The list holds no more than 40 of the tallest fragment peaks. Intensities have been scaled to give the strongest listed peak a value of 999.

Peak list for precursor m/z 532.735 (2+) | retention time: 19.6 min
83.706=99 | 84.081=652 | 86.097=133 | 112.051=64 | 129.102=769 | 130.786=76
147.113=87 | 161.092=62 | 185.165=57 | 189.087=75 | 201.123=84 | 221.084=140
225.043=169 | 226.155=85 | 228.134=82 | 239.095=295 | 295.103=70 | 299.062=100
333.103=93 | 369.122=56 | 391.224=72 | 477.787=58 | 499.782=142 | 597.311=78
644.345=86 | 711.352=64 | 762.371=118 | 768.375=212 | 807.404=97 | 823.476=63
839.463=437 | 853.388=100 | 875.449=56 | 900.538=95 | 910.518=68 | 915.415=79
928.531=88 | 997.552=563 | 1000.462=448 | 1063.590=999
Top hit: SPRQQGGGM[+15.9949]M, probability 85% / other, probability 15%
PTMs: oxidation on M9; Bonds covered: 4 of 9; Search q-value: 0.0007; From protein: AT-rich interactive domain-containing protein 1B (ARID1B, Q8NFD5); Protein positions: 453-462; Order taken from the database: S1-Q5
Matched peaks: b5 597.311, b7 711.352, b8 768.375, b9 915.415

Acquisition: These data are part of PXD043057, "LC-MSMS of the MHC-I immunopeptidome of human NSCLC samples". The analysed material came from Homo sapiens. Recorded for this sample: material: lung tumor tissue; clinical group: non-small cell lung carcinoma; extract: MHC class I immunoprecipitation (W6/32), eluted peptides. Measurement was carried out with no protease digestion. What were the spectra measured on? orbitrap.